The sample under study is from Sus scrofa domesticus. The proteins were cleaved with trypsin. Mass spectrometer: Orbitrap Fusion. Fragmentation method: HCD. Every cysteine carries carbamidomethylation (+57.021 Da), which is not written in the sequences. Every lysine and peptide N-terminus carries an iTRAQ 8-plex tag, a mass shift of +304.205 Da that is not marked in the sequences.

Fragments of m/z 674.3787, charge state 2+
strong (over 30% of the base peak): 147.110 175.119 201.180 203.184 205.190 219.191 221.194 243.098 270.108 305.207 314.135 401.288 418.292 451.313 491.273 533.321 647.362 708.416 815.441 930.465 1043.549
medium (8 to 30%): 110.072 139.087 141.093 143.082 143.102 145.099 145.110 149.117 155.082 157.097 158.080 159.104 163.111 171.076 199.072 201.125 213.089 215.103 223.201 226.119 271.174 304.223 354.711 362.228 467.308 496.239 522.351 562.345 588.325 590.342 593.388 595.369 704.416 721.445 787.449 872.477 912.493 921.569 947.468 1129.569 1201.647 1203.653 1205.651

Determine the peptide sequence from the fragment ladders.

Taking the precursor at m/z 674.3787 with its charge of 2+, we get a neutral mass of 1346.743 Da.

y series (read from the C-terminus; start 19.018, water plus a proton):
y1 175.119: +156.101 = R
y3 401.288: +226.169 = tentatively L/I + L/I
y 815.441: +414.153 = a gap (residues unknown)
y 930.465: +115.024 = D
End of the y ladder to MH+: 417.29 = L/I with the terminal +304.21

Starting from a proton (1.007), the b series reads from the N-terminus:
b1 418.292: +417.285 = L/I with the terminal +304.21
b2 533.321: +115.029 = D
b3 590.342: +57.021 = G
b 947.468: +357.126 = a gap (residues unknown)
Gap between the last b ion and the whole peptide (MH+, less water): 382.27 = a gap (residues unknown)

Combined: LDG[357.126 Da][226.169 Da]R. These steps give only the mass of each gap. Each L may be isoleucine.

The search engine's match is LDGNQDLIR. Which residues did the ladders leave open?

NQD weighs 357.128, for the gap of 357.126.
LI weighs 226.168, for the gap of 226.169.
Its calculated mass is 1346.746 Da, and the precursor gives 1346.743.

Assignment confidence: 0.98
Fragment ions: {"y7": 815.441, "b7-17": 1043.549, "y1": 175.119, "y3": 401.288, "y8": 930.465, "b1": 418.292, "b2": 533.321, "b6": 947.468, "b3": 590.342, "y2-17": 271.174, "a3": 562.345}